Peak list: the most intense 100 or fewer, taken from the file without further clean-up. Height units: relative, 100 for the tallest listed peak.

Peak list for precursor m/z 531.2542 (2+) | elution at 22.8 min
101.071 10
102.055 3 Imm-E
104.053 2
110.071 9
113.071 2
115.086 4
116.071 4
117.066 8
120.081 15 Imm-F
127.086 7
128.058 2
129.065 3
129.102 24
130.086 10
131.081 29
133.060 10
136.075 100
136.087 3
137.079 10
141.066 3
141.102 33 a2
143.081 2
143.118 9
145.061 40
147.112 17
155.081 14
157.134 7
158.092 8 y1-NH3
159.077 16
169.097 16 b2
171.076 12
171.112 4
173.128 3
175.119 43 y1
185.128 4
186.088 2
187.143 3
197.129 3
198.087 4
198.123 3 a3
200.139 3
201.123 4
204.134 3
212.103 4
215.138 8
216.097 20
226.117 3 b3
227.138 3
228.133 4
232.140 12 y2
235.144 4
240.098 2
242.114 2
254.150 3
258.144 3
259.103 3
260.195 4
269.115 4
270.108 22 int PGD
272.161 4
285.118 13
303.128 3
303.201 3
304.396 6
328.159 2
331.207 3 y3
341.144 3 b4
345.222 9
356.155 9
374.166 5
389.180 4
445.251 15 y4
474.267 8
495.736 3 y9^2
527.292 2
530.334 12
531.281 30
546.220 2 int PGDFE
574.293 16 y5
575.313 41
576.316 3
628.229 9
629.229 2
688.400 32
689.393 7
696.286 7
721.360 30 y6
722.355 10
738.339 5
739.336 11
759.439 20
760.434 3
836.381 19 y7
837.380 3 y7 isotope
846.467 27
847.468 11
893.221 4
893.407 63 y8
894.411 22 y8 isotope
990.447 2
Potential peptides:
#1 APGDFENVGR (99%)
Theoretical neutral mass: 1060.4938 Da; Mass error: +0.1 ppm; Intensity explained: 31%; Backbone bonds with an ion: 9 of 9; Measured neutral mass: 1060.494 Da; Residues the ladder does not order: none

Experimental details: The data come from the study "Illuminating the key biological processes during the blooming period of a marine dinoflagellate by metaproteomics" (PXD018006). Sample origin: Prorocentrum donghaiense. The sample: material: cells (field phytoplankton); setting: coastal sea, dinoflagellate bloom area; extract: tryptic peptides, high-pH reversed-phase fraction. The digestion used trypsin. Tandem mass spectra were obtained on Q Exactive HF by means of HCD fragmentation.